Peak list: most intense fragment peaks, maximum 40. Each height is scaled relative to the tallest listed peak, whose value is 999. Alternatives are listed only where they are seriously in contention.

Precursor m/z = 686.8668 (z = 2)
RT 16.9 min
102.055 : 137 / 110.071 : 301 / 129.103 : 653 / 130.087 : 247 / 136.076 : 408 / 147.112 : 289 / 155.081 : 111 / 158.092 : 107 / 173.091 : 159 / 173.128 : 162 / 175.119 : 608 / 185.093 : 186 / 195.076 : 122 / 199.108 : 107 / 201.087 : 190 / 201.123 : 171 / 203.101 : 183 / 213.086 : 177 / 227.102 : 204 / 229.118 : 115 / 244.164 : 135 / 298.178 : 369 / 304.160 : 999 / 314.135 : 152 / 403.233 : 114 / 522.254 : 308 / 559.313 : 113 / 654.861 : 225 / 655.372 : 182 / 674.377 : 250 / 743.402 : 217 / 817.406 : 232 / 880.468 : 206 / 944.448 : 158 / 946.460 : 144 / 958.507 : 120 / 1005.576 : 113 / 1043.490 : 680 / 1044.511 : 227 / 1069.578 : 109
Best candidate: TTLLHM(ox)LKDER - fairly high
PTMs: oxidation on M6 | Chemical formula: C58H101N17O19S | Share of listed intensity explained: 37% | Backbone bonds with an ion: 4 of 10 | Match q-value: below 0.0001 | Precursor neutral mass: 1371.719 Da
Fragment matches: 175.119 (y1); 304.160 (y2); 944.448 (y7); 203.101 (b2); 1069.578 (b9); 158.092 (y1-17); 743.402 (y6-64); 185.093 (b2-18); 298.178 (b3-18); 654.861 (prec-64^2); 102.055 (imm(E)); 110.071 (imm(H))

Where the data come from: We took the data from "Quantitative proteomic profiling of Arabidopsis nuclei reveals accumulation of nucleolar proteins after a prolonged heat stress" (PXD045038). The sample comes from Arabidopsis thaliana. Recorded for this sample: strain: Col-0; material: seedling nuclei; time: 15-day-old seedlings; medium: MS medium with 1% sucrose; extract: nuclear protein extract. The protease here was trypsin. Recorded on Q Exactive Plus.